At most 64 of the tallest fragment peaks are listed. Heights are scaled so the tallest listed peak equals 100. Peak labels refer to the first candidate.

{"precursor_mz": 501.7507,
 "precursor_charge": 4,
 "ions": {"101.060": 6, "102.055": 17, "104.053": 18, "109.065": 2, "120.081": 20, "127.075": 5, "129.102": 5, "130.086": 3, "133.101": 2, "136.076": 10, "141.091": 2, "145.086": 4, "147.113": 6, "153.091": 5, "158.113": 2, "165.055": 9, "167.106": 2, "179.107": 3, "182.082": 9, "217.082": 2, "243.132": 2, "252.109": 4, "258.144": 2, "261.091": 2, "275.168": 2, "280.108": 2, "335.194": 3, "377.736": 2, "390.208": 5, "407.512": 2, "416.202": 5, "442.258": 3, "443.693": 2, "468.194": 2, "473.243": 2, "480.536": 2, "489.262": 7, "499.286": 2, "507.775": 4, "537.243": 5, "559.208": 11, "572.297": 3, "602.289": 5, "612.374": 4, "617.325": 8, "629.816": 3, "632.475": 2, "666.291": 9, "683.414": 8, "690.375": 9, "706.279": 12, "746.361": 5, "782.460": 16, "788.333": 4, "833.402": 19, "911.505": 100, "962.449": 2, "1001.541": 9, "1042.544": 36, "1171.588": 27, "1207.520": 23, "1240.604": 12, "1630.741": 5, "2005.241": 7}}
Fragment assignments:
mz,ion
102.055,immonium E
104.053,immonium M
129.102,y1-H2O
130.086,y1-NH3
147.113,y1
179.107,y3-NH3²⁺
217.082,int. ES
243.132,b4²⁺
258.144,y2-NH3
261.091,int. EM
275.168,y2
335.194,b6²⁺
489.262,y4
617.325,y5
629.816,b11²⁺
746.361,y6
782.460,b7
833.402,y7
911.505,b8
962.449,y8
1042.544,b9
1171.588,b10
1240.604,b11-H2O
1630.741,b14
Candidate sequences:
  RRGDALIEMESEQDVQK [0.99]
Modified residues: none; Theoretical neutral mass: 2002.9742 Da; Precursor error: -0.3 ppm; Intensity explained: 57%; Bonds covered: 12 of 16; Protein match: G-rich sequence factor 1 (GRSF1, Q12849); Measured neutral mass: 2002.974 Da

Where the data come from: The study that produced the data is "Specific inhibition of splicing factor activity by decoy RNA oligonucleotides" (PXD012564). Sample from Homo sapiens. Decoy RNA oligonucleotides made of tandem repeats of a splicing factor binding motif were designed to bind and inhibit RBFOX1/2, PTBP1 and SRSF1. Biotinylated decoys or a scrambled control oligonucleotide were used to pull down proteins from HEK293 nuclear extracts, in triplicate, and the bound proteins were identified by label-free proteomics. The sample: strain: HEK293; material: nuclear extract; extract: biotinylated RNA oligonucleotide pull-down. Protease for the digest: trypsin. The data come from Q Exactive. Fragments with a clear isotope pattern were recalculated as singly charged ions.